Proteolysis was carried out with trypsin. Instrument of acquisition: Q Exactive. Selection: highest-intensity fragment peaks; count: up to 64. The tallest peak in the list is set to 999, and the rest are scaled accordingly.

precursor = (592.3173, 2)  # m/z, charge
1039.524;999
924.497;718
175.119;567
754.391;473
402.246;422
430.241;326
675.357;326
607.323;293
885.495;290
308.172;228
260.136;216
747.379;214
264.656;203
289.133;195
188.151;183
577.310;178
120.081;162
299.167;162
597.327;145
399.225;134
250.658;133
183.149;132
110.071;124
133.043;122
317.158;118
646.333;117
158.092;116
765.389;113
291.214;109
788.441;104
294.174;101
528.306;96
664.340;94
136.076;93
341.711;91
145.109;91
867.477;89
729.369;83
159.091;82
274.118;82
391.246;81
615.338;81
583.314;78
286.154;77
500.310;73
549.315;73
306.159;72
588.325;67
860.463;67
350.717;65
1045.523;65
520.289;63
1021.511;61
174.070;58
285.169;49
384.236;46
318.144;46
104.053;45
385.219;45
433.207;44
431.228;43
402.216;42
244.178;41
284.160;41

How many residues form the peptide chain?
The peptide is 9 residues long.

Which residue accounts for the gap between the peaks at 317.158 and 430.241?
Delta = 113.083; match: leucine or isoleucine (L/I) (residue mass 113.084).

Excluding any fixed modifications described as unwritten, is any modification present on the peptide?
Yes, this peptide has an iTRAQ 4-plex tag on the N-terminus.

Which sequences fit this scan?
1) [+144.1021]-DGLFSTIMR [confident]

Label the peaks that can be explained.
924.497: y8; 175.119: y1; 754.391: y6; 402.246: a3; 430.241: b3; 607.323: y5; 260.136: b1; 747.379: b6-H2O; 289.133: y2-NH3; 577.310: b4; 120.081: immonium F; 317.158: b2; 646.333: b5-H2O; 158.092: y1-NH3; 765.389: b6; 664.340: b5; 145.109: tag ion; 867.477: y7; 583.314: prec-H2O(2+); 549.315: a4; 306.159: y2; 860.463: b7-H2O; 520.289: y4; 104.053: immonium M; 402.216: y3-NH3

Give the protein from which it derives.
Dynein axonemal heavy chain 17 (Dnah17, Q69Z23), residues 2164 to 2172.

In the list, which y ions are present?
y1, y2, y4, y5, y6, y7 and y8.

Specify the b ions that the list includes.
b1, b2, b3, b4, b5 and b6.

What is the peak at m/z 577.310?
What appears at m/z 577.310 is b4, namely the first 4 residues (DGLF), charge 1+.